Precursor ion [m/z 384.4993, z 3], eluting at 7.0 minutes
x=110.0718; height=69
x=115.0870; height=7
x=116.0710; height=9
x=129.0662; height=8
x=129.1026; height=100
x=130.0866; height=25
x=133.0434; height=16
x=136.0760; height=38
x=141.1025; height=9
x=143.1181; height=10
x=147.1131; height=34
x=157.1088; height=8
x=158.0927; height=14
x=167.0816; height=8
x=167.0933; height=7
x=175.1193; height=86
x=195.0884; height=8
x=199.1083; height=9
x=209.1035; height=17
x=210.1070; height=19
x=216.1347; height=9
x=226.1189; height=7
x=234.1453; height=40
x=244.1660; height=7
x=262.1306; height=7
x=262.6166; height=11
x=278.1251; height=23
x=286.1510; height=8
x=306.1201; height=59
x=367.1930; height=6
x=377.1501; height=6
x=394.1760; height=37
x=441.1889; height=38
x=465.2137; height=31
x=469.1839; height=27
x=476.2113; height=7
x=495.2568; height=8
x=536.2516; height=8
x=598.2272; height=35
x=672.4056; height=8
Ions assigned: 147.1131: y(1)+, 234.1453: y(2)+, 394.1760: y(3)+, 465.2137: y(4)+, 536.2516: y(5)+, 129.1026: y(1)-H2O+, 130.0866: y(1)-NH3+, 216.1347: y(2)-H2O+, 377.1501: y(3)-NH3+, 306.1201: b(3)-H2O+, 469.1839: b(4)-H2O+, 598.2272: b(5)-H2O+, 167.0933: internal-GH-CO, 195.0884: internal-GH, 110.0718: imm(H), 133.0434: imm(C(cam)), 136.0760: imm(Y)
Rank 1: EGHYEAAC[Carbamidomethyl]SK, probability 99%
PTMs: carbamidomethylation on C8
Chemical formula: C47H70N14O18S
Theoretical neutral mass: 1150.4713 Da
Error: +4.1 ppm
Intensity explained: 62%
Backbone bonds with an ion: 5 of 9
Stretches of unproven order: E1-E5

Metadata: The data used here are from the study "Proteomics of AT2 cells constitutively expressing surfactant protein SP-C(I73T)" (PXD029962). The material is from Mus musculus. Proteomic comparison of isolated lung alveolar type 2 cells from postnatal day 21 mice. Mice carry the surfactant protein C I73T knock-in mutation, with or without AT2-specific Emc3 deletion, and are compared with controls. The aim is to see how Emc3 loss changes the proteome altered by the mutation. Conditions of this sample: strain: C57BL/6J; material: isolated lung alveolar type 2 cells; genotype: wild type (WT/CreERT). The digesting enzyme was trypsin. Instrument: Q Exactive HF (fragmentation by HCD).